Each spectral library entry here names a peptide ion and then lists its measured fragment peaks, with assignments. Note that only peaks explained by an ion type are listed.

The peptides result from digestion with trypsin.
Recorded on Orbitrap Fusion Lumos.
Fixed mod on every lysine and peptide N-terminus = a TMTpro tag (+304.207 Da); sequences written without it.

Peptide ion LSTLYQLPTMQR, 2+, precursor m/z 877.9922
286.150 12 y2-17
305.213 30 cleaved tag
390.304 34 a1
418.298 100 b1
434.216 11 y3
458.205 8 internal PTMQ
505.328 25 b2
535.261 9 y4
606.376 23 b3
615.291 41 y5-17
632.316 63 y5
691.462 12 a4
719.462 51 b4
745.397 15 y6
868.985 18 p-18^2
882.519 28 b5
1010.582 62 b6
1036.519 43 y8
1123.665 32 b7
1149.604 14 y9
1250.649 25 y10
1337.681 78 y11
How sure: 0.99

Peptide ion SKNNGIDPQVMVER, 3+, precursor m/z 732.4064
175.119 9 y1
226.118 3 internal PQ
287.135 1 y2-17
304.161 2 y2
305.214 3 cleaved tag
325.186 4 internal PQV
392.246 2 b1
403.230 1 y3
412.778 1 b2^2
456.226 3 internal PQVM
469.798 2 b3^2
526.820 3 b4^2
534.269 4 y4
555.333 5 b5^2
611.872 5 b6^2
633.338 2 y5
660.872 3 b7-17^2
669.385 30 b7^2
726.732 4 p-17^3
781.941 5 b9^2
831.477 2 b10^2
831.976 3 b10^2+i
841.427 3 y7-17
858.448 100 y7
973.473 5 y8
1143.571 3 y10
1144.583 3 y10+i
1257.621 2 y11
1371.660 2 y12
1372.665 2 y12+i
How sure: 0.99

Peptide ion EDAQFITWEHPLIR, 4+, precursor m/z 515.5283
120.080 100 Imm-F
305.213 19 cleaved tag
406.260 16 a1
498.338 32 y4
526.287 20 y8^2
549.283 57 b2
620.321 21 b3
635.397 29 y5
764.439 29 y6
950.521 14 y7
How sure: 0.99

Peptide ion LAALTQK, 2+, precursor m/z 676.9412
256.165 3 internal AAL
305.214 48 cleaved tag
390.303 33 a1
418.298 100 b1
451.319 69 y1
461.342 5 a2
489.335 72 b2
532.376 7 a3
560.372 96 b3
562.354 14 y2-17
579.377 42 y2
645.462 9 a4
667.937 9 p-18^2
668.427 10 p-17^2
673.455 76 b4
680.425 81 y3
746.507 5 a5
756.495 11 b5-18
774.506 36 b5
793.508 53 y4
864.546 48 y5
884.550 13 b6-18
917.576 5 y6-18
935.583 64 y6
How sure: 0.99